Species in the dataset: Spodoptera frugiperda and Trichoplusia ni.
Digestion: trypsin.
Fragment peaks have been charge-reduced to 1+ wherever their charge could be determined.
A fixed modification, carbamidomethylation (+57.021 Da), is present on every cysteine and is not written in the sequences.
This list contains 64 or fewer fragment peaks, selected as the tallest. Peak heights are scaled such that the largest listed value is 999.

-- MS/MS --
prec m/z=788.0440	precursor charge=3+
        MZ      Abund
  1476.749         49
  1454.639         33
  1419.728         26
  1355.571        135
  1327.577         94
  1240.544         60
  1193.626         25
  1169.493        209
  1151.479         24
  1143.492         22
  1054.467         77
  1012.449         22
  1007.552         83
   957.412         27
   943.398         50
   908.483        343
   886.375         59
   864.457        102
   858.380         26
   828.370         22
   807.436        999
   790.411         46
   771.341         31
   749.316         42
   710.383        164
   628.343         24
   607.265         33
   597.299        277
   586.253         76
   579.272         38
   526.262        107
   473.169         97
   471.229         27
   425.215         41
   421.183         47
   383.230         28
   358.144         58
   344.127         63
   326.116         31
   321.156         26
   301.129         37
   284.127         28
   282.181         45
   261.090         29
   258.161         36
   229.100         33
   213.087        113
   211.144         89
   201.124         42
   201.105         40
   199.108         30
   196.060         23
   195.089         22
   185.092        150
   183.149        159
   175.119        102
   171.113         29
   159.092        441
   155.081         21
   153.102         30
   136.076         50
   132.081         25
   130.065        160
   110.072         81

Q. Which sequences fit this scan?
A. DPMELYHGPEWVTPLATSYR
Confidence: firm, 99%
Could also be: nothing close

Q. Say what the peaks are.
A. {"110.072": "Imm-H", "136.076": "Imm-Y", "155.081": "int GP", "159.092": "Imm-W", "171.113": "int TP-CO", "175.119": "y1", "183.149": "int PL-CO", "185.092": "a2", "195.089": "int HG", "199.108": "int TP", "201.105": "int PM-CO", "201.124": "int VT", "211.144": "int PL", "213.087": "b2", "229.100": "int PM", "261.090": "int ME", "282.181": "int PLA", "301.129": "int YH", "321.156": "y2-NH3", "326.116": "b3-H2O", "344.127": "b3", "358.144": "int PME", "383.230": "int TPLA", "421.183": "int HGPE", "425.215": "y3", "471.229": "int PMEL", "473.169": "b4", "526.262": "y4", "586.253": "b5", "597.299": "y5", "710.383": "y6", "749.316": "b6", "790.411": "y7-NH3", "807.436": "y7", "858.380": "a7", "886.375": "b7", "908.483": "y8", "943.398": "b8", "1007.552": "y9", "1151.479": "b10-H2O", "1169.493": "b10", "1193.626": "y10", "1327.577": "a11", "1355.571": "b11", "1419.728": "y12", "1454.639": "b12", "1476.749": "y13"}